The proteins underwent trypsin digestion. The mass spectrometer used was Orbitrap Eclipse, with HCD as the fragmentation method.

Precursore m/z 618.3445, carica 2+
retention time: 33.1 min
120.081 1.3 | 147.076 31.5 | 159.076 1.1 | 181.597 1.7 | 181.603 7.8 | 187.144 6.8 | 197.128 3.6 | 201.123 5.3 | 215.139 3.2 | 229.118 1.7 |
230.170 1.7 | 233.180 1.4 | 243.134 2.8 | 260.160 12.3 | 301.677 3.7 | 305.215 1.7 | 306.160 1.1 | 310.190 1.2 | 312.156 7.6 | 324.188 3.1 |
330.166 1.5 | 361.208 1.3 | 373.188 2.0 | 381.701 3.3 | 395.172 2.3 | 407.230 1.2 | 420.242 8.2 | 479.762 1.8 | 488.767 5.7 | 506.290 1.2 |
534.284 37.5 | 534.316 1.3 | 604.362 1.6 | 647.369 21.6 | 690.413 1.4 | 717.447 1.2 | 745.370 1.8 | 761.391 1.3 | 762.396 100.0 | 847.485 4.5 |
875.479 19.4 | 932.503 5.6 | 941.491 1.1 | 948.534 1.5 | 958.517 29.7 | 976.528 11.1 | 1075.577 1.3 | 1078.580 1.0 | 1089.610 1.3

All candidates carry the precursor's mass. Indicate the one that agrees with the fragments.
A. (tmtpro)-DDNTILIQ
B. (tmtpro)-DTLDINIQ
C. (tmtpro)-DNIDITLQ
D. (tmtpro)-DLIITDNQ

C; (tmtpro)-DNIDITLQ. Matched b and y ion counts: 5 for A, 5 for B, 10 for C and 3 for D.

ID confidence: confident
Labelled peaks:
147.076 y1
260.160 y2
361.208 y3
420.242 b1
534.284 b2
647.369 b3
762.396 b4
875.479 b5
976.528 b6
1089.610 b7
243.134 y2-NH3
745.370 b4-NH3
958.517 b6-H2O
506.290 a2
847.485 a5
948.534 a6
187.144 IT-CO internal
197.128 IT-H2O internal
201.123 ID-CO internal
215.139 IT internal
229.118 ID internal
312.156 DIT-H2O internal
330.166 DIT internal
305.215 intact tag